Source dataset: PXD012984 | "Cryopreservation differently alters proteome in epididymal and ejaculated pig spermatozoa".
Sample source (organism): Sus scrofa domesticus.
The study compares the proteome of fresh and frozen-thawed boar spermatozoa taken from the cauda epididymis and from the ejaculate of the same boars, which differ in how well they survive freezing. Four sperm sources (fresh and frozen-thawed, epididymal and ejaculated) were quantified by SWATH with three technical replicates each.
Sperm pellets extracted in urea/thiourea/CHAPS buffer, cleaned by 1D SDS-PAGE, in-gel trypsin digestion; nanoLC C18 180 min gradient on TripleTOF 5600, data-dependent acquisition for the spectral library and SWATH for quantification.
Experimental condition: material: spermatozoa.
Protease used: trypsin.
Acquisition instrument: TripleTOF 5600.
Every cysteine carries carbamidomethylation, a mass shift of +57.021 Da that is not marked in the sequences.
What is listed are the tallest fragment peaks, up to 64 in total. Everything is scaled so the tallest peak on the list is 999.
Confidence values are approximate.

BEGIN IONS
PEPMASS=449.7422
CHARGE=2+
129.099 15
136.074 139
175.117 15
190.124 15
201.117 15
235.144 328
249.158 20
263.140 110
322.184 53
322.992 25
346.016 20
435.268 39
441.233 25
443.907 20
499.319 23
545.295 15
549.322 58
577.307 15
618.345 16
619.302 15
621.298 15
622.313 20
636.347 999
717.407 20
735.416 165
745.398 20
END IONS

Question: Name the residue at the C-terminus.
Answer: That is arginine (R).

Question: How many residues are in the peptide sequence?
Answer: Residues: 7.

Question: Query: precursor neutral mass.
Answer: 897.470 Da, where the mass equals 2 times (m/z − 1.00728).

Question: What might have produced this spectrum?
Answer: YVSNIFR (99%)

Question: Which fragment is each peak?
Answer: 136.07 -> imm. Y; 175.12 -> y1; 235.14 -> a2; 263.14 -> b2; 322.18 -> y2; 435.27 -> y3; 441.23 -> precursor-NH3 2+; 549.32 -> y4; 577.31 -> b5; 618.35 -> y5-H2O; 636.35 -> y5; 717.41 -> y6-H2O; 735.42 -> y6

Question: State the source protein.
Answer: Calicin (CCIN, F1ST87), residues 389 to 395.

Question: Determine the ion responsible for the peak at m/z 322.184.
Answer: What appears at m/z 322.184 is y2, namely the last 2 residues (FR), charge 1+.

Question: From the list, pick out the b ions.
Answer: b2 and b5.

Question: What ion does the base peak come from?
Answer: The signal at m/z 636.347 corresponds to y5, namely the last 5 residues (SNIFR), charge 1+.